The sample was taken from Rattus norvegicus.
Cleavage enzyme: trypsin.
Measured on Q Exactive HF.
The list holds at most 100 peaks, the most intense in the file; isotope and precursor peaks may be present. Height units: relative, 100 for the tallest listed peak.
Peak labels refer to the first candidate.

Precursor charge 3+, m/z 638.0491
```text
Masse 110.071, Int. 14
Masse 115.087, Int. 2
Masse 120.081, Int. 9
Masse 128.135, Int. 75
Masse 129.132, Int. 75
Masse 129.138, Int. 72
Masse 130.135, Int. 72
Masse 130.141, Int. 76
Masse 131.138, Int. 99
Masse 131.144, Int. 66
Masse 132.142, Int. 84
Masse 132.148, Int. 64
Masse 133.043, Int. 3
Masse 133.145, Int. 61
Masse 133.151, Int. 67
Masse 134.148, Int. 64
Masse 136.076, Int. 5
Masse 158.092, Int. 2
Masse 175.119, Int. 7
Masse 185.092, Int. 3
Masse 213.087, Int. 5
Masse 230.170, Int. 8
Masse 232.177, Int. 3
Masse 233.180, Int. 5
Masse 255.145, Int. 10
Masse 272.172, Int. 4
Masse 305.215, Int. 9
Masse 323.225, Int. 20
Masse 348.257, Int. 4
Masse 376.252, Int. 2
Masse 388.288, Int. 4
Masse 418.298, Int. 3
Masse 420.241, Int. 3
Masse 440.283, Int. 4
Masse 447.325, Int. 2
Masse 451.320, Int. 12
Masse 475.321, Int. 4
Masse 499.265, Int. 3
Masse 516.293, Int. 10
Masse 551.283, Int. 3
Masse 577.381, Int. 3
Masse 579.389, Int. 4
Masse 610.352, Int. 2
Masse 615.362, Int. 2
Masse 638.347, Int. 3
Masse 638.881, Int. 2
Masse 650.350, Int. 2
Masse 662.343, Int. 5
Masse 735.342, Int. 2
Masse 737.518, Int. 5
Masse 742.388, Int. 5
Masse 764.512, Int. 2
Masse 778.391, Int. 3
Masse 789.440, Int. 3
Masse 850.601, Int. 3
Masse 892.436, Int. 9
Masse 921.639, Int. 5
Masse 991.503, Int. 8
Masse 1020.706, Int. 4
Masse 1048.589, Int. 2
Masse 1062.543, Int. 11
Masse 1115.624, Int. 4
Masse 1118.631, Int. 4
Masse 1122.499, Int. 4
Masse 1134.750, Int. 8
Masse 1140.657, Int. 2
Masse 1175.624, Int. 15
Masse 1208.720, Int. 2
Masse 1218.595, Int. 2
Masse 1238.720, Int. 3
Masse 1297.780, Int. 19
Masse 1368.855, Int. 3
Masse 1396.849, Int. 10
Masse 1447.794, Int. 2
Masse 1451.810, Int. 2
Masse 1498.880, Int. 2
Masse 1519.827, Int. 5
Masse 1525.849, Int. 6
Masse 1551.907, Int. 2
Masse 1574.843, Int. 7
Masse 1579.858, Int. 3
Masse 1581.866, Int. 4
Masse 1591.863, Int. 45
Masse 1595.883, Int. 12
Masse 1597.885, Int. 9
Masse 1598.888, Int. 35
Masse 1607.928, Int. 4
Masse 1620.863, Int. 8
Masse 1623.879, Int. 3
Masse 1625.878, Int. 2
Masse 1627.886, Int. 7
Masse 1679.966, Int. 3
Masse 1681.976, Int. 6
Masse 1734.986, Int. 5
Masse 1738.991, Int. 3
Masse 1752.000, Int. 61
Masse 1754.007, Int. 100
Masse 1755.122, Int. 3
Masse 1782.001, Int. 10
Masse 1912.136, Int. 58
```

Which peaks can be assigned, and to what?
[(120.08, "immonium F"), (128.14, "reporter ion"), (129.13, "reporter ion"), (129.14, "reporter ion"), (130.14, "reporter ion"), (130.14, "reporter ion"), (131.14, "reporter ion"), (131.14, "reporter ion"), (132.14, "reporter ion"), (132.15, "reporter ion"), (133.15, "reporter ion"), (133.15, "reporter ion"), (134.15, "reporter ion"), (158.09, "y1-NH3"), (175.12, "y1"), (255.15, "y2-NH3"), (272.17, "y2"), (305.22, "cleaved tag"), (499.27, "y4-NH3"), (516.29, "y4"), (615.36, "y5"), (737.52, "b1"), (778.39, "y6"), (850.60, "b2"), (892.44, "y7"), (921.64, "b3"), (991.50, "y8"), (1020.71, "b4"), (1062.54, "y9"), (1134.75, "b5"), (1175.62, "y10"), (1297.78, "b6"), (1368.86, "a7"), (1396.85, "b7"), (1912.14, "precursor")]

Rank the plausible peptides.
(tmtpro)-K(tmtpro)LAVNM(diox)VPFPR
Match probability: 90%

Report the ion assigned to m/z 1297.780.
m/z 1297.780: b6, the first 6 residues (KLAVNM), charge 1+.

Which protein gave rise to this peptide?
Tubulin beta-3 chain (Tubb3, Q4QRB4), residues 252 to 262; it is shared, with other genes numbering 9.

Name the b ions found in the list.
b1, b2, b3, b4, b5, b6 and b7.

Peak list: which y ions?
y1, y2, y4, y5, y6, y7, y8, y9 and y10.